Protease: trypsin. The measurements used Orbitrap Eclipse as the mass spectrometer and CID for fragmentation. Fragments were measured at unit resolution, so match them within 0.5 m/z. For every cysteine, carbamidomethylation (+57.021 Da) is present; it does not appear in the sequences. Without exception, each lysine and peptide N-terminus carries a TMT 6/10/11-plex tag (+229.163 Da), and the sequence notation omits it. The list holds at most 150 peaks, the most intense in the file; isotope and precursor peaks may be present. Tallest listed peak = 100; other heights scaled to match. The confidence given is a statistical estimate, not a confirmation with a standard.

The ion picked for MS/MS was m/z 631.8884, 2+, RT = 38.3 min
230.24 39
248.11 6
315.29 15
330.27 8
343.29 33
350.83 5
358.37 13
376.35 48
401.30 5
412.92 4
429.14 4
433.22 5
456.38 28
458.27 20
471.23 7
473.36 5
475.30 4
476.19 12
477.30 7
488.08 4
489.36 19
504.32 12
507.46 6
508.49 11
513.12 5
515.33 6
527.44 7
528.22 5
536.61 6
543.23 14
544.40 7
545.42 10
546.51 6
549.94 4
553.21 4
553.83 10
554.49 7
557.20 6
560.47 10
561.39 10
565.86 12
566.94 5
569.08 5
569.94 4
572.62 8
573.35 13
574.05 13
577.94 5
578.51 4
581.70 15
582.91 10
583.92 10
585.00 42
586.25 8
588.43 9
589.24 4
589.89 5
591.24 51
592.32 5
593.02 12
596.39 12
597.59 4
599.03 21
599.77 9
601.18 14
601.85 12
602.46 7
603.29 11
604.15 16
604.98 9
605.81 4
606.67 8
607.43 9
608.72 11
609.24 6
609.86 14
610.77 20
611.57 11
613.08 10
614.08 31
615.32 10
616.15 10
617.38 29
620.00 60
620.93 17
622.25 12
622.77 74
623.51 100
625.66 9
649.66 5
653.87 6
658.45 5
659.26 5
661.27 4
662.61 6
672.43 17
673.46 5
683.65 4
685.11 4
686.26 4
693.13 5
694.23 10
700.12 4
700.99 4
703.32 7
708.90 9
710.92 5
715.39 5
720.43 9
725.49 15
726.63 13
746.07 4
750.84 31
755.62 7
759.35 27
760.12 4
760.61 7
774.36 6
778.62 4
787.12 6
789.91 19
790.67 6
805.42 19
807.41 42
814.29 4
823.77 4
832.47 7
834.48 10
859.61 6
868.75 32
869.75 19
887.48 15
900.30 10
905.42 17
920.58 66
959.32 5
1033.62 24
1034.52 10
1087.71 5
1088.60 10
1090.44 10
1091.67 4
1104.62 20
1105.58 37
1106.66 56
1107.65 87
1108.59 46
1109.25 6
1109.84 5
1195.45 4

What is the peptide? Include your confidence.
LLSESQK, probability 0.98

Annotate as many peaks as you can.
315.29 a1, 343.29 b1, 376.35 y1, 456.38 b2, 504.32 y2, 515.33 a3, 573.35 y3-H2O, 591.24 y3, 592.32 y3+i, 622.77 prec-H2O²⁺, 672.43 b4, 673.46 b4+i, 720.43 y4, 807.41 y5, 887.48 b6, 920.58 y6

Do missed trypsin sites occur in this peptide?
It has none.

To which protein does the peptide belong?
BEN domain-containing protein 3 (Bend3, Q6PAL0), residues 168 to 174; number of other genes with the same peptide: 2.